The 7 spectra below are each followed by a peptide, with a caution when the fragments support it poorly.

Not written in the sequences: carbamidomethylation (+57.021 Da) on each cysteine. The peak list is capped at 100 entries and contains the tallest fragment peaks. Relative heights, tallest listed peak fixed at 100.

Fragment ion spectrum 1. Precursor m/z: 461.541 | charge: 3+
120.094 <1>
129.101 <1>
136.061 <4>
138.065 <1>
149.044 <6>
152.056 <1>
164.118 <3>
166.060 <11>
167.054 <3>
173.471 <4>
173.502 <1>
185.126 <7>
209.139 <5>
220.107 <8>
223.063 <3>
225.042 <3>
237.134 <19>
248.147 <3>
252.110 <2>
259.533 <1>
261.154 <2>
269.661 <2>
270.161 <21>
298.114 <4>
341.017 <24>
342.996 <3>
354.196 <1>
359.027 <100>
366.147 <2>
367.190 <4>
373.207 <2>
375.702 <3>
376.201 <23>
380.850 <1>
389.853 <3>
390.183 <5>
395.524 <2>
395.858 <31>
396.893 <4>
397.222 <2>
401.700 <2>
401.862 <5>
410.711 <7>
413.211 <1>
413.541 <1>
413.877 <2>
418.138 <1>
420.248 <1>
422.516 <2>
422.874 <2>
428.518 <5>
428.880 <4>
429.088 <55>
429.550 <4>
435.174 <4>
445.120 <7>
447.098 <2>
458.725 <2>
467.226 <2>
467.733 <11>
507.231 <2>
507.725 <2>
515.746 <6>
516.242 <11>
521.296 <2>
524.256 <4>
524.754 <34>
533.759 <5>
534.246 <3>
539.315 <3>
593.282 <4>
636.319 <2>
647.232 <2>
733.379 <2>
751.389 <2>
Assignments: 524.754 [y9-H3PO4++], 376.201 [y6++], 270.161 [y4++], 237.134 [b2+], 467.733 [y8-H3PO4++], 410.711 [y7-H3PO4++], 185.126 [y1+], 428.518 [y10+++], 209.139 [a2+], 428.880 [parent-H3PO4+++], 593.282 [y10-H3PO4++], 539.315 [y4+], 261.154 [y4-H2O++], 521.296 [y4-H2O+], 751.389 [y6+], 733.379 [y6-H2O+], 366.147 [internal HNN]
Putative IDs: {"VHNNS[Phospho]PDTSR[Label:13C(6)15N(4)]R[Label:13C(6)15N(4)]": "99%"}

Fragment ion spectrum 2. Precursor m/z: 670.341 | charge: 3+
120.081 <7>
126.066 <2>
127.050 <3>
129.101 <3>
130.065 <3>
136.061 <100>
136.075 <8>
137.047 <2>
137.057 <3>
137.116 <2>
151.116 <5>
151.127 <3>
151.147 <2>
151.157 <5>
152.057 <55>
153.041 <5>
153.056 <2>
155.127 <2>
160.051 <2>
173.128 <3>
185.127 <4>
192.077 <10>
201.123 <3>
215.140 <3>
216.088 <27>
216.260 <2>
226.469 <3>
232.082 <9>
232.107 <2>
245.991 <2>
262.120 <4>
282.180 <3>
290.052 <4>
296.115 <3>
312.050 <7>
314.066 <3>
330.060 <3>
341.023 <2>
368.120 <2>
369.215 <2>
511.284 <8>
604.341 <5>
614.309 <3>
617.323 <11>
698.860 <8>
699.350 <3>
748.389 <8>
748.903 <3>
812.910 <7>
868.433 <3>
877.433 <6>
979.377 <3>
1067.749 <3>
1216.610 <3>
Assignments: no assignments
Putative IDs: unknown

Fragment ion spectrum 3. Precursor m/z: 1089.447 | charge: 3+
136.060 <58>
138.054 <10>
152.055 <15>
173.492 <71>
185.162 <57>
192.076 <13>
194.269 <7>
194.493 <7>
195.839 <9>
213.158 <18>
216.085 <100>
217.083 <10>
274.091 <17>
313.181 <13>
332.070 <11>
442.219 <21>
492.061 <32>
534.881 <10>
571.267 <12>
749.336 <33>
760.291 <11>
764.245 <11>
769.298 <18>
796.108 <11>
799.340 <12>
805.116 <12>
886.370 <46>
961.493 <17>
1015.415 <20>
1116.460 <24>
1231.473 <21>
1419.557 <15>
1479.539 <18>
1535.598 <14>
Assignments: no assignments
Putative IDs: unknown

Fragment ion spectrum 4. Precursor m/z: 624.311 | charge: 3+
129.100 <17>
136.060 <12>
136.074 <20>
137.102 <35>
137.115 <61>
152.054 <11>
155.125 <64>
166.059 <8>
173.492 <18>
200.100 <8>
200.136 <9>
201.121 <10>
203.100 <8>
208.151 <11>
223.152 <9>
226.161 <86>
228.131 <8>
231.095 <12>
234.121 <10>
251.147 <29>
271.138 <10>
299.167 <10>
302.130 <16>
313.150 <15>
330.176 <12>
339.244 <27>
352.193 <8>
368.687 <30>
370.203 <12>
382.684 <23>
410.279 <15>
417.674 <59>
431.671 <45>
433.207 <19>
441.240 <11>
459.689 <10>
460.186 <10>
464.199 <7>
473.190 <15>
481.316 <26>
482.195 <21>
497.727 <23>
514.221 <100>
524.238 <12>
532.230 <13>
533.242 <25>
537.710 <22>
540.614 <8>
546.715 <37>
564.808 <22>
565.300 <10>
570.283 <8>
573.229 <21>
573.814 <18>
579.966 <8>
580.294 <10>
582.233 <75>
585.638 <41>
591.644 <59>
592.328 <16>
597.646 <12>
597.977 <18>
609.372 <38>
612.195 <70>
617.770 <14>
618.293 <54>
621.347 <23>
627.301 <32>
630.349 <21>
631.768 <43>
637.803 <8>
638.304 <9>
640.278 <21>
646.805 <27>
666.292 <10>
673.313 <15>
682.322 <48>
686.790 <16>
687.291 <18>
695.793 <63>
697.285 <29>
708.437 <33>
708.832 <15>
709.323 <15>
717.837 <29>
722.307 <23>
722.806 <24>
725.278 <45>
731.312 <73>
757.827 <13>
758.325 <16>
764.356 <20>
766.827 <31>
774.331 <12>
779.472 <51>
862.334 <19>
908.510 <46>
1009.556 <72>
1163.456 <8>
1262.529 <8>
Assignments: 514.221 [b4-H3PO4+], 226.161 [y2+], 582.233 [b9++], 731.312 [b12++], 1009.556 [y10+], 612.195 [b4+], 155.125 [y1+], 695.793 [b11++], 137.115 [y1-H2O+], 591.644 [parent-H3PO4+++], 618.293 [parent-H2O+++], 779.472 [y8+], 682.322 [b12-H3PO4++], 908.510 [y9+], 431.671 [b6++], 725.278 [b5+], 631.768 [b10++], 609.372 [y6+], 546.715 [b8++], 708.437 [y7+], 627.301 [b5-H3PO4+], 766.827 [b13++], 251.147 [internal IH], 717.837 [b13-H3PO4++], 697.285 [a5+], 646.805 [b11-H3PO4++], 339.244 [y3+], 481.316 [y5+], 533.242 [b9-H3PO4++], 722.806 [b12-NH3++], 722.307 [b12-H2O++], 621.347 [y12-H2O++], 497.727 [b8-H3PO4++], 382.684 [b6-H3PO4++], 564.808 [y11-H2O++], 537.710 [b8-H2O++], 630.349 [y12++], 482.195 [b7++], 573.229 [b9-H2O++], 136.074 [imm(Y)], 764.356 [b6-H3PO4+], 862.334 [b6+], 433.207 [b7-H3PO4++], 573.814 [y11++], 687.291 [b11-H2O++ M+1], 686.790 [b11-H2O++], 758.325 [b13-NH3++], 302.130 [internal TEA], 410.279 [y4+], 473.190 [b7-H2O++], 313.150 [b2-NH3+], 757.827 [b13-H2O++], 231.095 [internal TE], 330.176 [b2+], 370.203 [internal AVQA], 208.151 [y2-H2O+], 565.300 [y11-NH3++], 299.167 [internal AVQ], 271.138 [internal QAA], 223.152 [internal IH-CO], 200.136 [internal VQ-CO], 1163.456 [b9+], 203.100 [internal TE-CO], 200.100 [b3-H3PO4++], 352.193 [internal IHT], 1262.529 [b10+], 228.131 [internal VQ]
Putative IDs: {"YR[Label:13C(6)15N(4)]S[Phospho]DIHTEAVQAALAK[Label:13C(6)15N(2)]": "99%"}

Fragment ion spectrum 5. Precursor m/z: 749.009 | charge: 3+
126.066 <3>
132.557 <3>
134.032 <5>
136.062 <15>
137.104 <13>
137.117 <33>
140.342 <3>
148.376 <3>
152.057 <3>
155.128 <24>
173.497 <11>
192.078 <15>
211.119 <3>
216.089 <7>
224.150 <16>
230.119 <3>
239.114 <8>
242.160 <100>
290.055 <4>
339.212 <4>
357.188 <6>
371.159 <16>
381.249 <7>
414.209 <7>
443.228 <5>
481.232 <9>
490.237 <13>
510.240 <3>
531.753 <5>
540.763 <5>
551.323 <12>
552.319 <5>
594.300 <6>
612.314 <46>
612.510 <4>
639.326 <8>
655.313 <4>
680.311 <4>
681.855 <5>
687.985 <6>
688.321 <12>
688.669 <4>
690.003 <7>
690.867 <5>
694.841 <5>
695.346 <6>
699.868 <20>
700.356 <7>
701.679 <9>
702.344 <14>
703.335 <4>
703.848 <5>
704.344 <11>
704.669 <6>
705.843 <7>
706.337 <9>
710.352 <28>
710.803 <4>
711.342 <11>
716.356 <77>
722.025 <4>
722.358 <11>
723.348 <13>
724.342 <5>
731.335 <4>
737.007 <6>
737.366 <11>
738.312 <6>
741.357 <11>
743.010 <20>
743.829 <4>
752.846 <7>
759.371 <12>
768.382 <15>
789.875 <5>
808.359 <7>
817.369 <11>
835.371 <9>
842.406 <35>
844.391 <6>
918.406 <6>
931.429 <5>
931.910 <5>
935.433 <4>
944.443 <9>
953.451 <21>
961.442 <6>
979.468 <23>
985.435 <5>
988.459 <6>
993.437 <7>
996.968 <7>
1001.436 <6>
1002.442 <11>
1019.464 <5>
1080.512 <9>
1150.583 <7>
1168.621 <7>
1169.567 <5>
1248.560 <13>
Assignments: 242.160 [y2+], 716.356 [parent-H3PO4+++], 612.314 [y6+], 842.406 [y8+], 137.117 [y1-H2O+], 155.128 [y1+], 979.468 [y9+], 953.451 [b18-H3PO4++], 743.010 [parent-H2O+++], 224.150 [y2-H2O+], 371.159 [internal PTGD], 768.382 [b14-H3PO4++], 723.348 [y7-H2O+], 1248.560 [b11-H2O+], 490.237 [y9++], 551.323 [b5-H3PO4+], 688.321 [b6-H2O+], 741.357 [y7+], 817.369 [b14++], 1002.442 [b18++], 835.371 [b7+], 1080.512 [y10+], 481.232 [y9-H2O++], 706.337 [b6+], 239.114 [internal TH], 993.437 [b18-H2O++], 381.249 [b3+], 808.359 [b14-H2O++], 414.209 [y4+], 752.846 [b13++], 705.843 [y13++], 996.968 [b19-H3PO4++], 918.406 [b8-H2O+], 594.300 [y6-H2O+], 357.188 [y3+], 961.442 [y9-H2O+], 1019.464 [b9-H2O+], 540.763 [y10++], 789.875 [y15-H2O++], 552.319 [b5-H3PO4+ M+1], 531.753 [y10-H2O++], 724.342 [y7-NH3+], 703.848 [b13-H3PO4++], 655.313 [y12++], 743.829 [b13-H2O++], 510.240 [b9-H2O++], 230.119 [internal TQ], 211.119 [internal TH-CO]
Putative IDs: {"LTR[Label:13C(6)15N(4)]TS[Phospho]GETTQTHTEPTGDSK[Label:13C(6)15N(2)]": "60%", "LTR[Label:13C(6)15N(4)]T[Phospho]SGETTQTHTEPTGDSK[Label:13C(6)15N(2)]": "30%", "LT[Phospho]R[Label:13C(6)15N(4)]TSGETTQTHTEPTGDSK[Label:13C(6)15N(2)]": "5%"}
The doubt is over which residue is modified.

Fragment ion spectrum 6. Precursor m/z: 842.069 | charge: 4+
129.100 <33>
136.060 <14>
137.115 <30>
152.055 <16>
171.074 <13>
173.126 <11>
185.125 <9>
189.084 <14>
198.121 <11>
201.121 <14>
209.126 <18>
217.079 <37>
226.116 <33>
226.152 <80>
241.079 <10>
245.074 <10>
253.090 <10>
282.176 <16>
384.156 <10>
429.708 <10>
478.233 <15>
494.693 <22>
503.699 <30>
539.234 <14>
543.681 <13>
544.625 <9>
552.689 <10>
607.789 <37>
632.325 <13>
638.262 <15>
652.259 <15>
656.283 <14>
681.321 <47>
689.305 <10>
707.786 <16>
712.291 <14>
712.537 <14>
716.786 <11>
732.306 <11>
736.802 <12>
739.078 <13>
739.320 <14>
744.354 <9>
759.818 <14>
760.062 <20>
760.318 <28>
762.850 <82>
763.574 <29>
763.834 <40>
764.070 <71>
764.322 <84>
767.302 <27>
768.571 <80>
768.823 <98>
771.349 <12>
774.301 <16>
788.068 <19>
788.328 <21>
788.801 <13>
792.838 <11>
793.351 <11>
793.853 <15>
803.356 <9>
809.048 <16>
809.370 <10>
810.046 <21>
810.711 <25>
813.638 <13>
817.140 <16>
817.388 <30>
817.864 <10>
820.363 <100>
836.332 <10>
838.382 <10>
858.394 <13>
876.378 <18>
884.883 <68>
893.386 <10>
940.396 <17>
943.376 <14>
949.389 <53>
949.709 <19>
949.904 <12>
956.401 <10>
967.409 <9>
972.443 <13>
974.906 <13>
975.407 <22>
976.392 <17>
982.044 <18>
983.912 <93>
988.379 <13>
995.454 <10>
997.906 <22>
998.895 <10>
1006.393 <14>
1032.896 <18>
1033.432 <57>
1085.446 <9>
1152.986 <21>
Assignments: 820.363 [y13++], 983.912 [y16-H3PO4++], 762.850 [y12++], 226.152 [b2+], 884.883 [y14++], 681.321 [y11++], 607.789 [y10++], 767.302 [b6+], 876.378 [y14-NH3++], 209.126 [b2-NH3+], 1032.896 [y16++], 940.396 [y15-H2O++], 478.233 [b4+], 638.262 [b5+], 632.325 [y5+], 552.689 [b9-H3PO4++], 384.156 [b6++]
Putative IDs: {"KPHDCES[Phospho]S[Phospho]TVS[Phospho]EEDYFSSHRDELQSR": "75%", "KPHDCES[Phospho]ST[Phospho]VS[Phospho]EEDYFSSHRDELQSR": "15%", "KPHDCESS[Phospho]T[Phospho]VS[Phospho]EEDYFSSHRDELQSR": "5%"}
The doubt is over which residue is modified.

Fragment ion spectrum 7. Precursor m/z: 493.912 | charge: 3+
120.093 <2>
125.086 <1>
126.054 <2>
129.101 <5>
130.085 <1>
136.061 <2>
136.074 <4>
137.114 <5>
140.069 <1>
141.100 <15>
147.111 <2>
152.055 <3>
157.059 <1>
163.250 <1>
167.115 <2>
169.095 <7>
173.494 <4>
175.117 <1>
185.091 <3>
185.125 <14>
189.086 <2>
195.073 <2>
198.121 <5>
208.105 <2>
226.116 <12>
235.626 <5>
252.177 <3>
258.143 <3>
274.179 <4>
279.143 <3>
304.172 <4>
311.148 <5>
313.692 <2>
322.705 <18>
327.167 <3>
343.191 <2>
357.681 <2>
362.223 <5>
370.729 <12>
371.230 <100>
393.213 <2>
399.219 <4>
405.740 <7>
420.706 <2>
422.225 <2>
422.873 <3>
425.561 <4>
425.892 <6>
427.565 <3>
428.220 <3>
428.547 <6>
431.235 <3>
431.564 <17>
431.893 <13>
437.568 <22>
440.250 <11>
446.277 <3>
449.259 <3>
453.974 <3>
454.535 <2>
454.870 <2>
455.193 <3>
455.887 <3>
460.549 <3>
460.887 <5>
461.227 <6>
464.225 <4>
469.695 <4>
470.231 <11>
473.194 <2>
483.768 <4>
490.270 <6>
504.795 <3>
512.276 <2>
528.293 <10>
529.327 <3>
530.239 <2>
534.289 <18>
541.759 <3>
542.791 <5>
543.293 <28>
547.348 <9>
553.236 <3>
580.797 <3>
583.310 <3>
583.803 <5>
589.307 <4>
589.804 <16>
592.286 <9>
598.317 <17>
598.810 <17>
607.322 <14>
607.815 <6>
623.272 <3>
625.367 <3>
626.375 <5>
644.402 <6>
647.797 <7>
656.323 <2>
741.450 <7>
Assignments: 371.230 [y6++], 543.293 [y10-H3PO4++], 322.705 [y5++], 141.100 [a2+], 607.322 [y11-H3PO4++], 185.125 [y1+], 470.231 [y12+++], 592.286 [y10++], 547.348 [y4+], 741.450 [y6+], 405.740 [y7-H3PO4++], 169.095 [b2+], 647.797 [y11-NH3++], 644.402 [y5+], 607.815 [y11-H3PO4++ M+1], 274.179 [y4++], 449.259 [y8-H3PO4++], 327.167 [internal PQT], 541.759 [y9++], 279.143 [b3-H2O+], 167.115 [y1-H2O+]
Putative IDs: {"APQTSSS[Phospho]PPPVR[Label:13C(6)15N(4)]R[Label:13C(6)15N(4)]": "95%"}

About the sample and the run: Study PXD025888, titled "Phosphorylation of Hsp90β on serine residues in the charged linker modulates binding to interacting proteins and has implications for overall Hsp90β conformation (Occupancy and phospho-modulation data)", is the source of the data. The biological source of the sample is Homo sapiens. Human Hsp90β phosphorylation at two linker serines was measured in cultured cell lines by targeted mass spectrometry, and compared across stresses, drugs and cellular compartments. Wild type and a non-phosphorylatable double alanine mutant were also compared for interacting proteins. These spectra were measured on Orbitrap Fusion.